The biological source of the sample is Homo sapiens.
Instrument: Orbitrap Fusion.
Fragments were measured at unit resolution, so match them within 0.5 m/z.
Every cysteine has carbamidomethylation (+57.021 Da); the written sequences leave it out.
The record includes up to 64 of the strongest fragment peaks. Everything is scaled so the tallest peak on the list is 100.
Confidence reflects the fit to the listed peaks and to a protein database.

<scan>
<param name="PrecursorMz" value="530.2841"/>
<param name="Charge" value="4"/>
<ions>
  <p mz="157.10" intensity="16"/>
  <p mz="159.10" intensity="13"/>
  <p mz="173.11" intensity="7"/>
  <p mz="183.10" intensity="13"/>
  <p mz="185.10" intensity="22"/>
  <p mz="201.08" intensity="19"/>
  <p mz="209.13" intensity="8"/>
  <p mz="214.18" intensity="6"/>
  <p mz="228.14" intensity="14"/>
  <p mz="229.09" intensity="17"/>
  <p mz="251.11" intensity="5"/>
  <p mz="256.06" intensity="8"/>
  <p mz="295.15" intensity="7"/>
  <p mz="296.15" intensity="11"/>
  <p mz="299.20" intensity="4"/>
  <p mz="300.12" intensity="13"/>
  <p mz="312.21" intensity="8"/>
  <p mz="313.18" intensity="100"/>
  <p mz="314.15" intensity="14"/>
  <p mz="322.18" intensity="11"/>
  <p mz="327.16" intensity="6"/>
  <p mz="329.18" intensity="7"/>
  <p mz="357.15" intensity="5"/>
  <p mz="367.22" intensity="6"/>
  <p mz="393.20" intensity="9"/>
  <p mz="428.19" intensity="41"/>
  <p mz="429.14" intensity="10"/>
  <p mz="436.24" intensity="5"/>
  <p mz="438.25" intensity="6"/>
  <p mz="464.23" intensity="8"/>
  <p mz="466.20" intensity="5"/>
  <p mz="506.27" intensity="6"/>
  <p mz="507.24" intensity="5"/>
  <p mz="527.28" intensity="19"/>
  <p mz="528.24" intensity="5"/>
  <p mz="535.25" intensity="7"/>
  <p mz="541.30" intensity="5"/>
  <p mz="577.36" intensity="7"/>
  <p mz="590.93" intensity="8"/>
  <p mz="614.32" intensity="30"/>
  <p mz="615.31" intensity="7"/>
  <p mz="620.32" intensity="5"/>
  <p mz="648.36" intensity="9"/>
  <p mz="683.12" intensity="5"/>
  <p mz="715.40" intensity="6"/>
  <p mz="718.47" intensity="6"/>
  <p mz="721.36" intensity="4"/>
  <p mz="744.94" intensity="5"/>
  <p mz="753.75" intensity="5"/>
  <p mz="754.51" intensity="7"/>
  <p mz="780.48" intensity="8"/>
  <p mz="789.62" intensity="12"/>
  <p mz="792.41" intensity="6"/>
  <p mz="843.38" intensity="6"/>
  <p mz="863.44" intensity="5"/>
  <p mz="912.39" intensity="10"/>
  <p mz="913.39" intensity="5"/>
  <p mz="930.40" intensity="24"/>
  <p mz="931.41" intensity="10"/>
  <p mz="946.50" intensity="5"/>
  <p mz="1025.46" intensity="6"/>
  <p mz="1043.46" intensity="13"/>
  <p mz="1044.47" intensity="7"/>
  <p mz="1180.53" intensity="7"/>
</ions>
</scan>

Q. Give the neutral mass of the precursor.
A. With 1.00728 as the proton mass, (m/z − 1.00728) × 4 = 2117.107 Da.

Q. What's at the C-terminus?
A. R (arginine).

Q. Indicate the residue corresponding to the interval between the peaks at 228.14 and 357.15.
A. The peaks are 129.01 apart, matching glutamate (E) with residue mass 129.04.

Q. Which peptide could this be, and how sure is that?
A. GAVEALAAALAHISGATSVDQR(+10) (0.99)

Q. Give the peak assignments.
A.
| m/z | ion |
|---|---|
| 157.10 | y2^2 |
| 185.10 | y1 |
| 228.14 | b3 |
| 295.15 | y2-H2O |
| 296.15 | y2-NH3 |
| 313.18 | y2 |
| 329.18 | a4 |
| 357.15 | b4 |
| 428.19 | y3 or b5 |
| 527.28 | y4 |
| 528.24 | y4 iso1 |
| 541.30 | b6 |
| 590.93 | y11^2 |
| 614.32 | y5 |
| 615.31 | y5 iso1 |
| 715.40 | y6 |
| 718.47 | y14^2 |
| 780.48 | y16-H2O^2 |
| 789.62 | y16^2 |
| 843.38 | y8 |
| 912.39 | y9-H2O |
| 930.40 | y9 |
| 931.41 | y9 iso1 |
| 1025.46 | y10-H2O |
| 1043.46 | y10 |
| 1044.47 | y10 iso1 |
| 1180.53 | y11 |

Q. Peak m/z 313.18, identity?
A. m/z 313.18 is due to y2, that is, the last 2 residues (QR), charge 1+.